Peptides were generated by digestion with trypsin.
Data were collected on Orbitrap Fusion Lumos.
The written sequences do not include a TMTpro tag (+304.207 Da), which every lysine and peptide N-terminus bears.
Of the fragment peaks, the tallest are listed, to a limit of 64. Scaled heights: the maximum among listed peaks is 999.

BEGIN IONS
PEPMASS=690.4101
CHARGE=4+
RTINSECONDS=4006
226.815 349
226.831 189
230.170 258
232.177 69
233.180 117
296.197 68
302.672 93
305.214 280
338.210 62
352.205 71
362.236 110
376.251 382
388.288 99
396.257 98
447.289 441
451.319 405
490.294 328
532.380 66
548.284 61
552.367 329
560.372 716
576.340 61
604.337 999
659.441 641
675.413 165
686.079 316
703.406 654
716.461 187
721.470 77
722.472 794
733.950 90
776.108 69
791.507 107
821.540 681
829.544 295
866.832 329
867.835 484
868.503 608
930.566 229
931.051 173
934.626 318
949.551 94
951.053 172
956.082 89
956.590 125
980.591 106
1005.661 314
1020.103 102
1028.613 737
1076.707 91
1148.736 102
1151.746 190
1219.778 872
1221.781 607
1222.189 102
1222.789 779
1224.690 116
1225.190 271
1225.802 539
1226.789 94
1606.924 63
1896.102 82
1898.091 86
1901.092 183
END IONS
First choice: GQNVPVVFFNKEPSRK - confident, 99%
PTMs: only the fixed ones
Chemical formula: C108[13C]21H207N27[15N]6O32
Mass error: +0.1 ppm
Cleavages seen: 7 of 15
Observed mass: 2757.611 Da
Residues whose order the peaks leave open: P5-F9, N10-E12, P13-R15
Labelled peaks: 296.197: internal-VPV | 305.214: tag ion | 362.236: b1 | 396.257: y4++ | 451.319: y1 | 490.294: b2 | 576.340: a3 | 604.337: b3 | 675.413: a4 | 686.079: y12+++ | 703.406: b4 | 733.950: y7++ | 791.507: y4 | 980.591: b7-H2O | 1020.103: y12-NH3++ | 1028.613: y12++